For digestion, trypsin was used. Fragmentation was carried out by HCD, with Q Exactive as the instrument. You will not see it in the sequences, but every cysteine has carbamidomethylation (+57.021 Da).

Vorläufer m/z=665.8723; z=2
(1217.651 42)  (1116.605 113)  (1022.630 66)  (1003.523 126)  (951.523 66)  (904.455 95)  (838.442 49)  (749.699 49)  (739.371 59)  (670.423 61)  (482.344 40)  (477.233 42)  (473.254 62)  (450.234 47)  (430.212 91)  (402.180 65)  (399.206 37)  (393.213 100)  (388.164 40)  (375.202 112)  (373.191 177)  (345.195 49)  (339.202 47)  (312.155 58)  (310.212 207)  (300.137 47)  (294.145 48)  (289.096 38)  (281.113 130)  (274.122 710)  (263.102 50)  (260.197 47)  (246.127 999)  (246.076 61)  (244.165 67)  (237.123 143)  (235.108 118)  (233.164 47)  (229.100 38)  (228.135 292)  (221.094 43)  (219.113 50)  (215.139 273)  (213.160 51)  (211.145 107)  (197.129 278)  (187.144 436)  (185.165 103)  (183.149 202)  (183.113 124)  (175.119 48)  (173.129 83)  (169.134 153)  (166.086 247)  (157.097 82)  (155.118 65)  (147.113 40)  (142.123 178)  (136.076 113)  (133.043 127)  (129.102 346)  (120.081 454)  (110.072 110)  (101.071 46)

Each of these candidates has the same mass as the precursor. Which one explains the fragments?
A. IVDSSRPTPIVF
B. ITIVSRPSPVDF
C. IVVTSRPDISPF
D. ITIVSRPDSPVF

The answer is ITIVSRPSPVDF, option B. Count the b and y ions that match: 3 for A, 9 for B, 3 for C and 7 for D.

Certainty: 0.99
Annotated peaks:
y1	166.086
y2	281.113
y4	477.233
y8	904.455
y9	1003.523
y10	1116.605
y11	1217.651
b2	215.139
b6	670.423
y2-H2O	263.102
b2-H2O	197.129
b3-H2O	310.212
a2	187.144
PVD internal	312.155
immonium F	120.081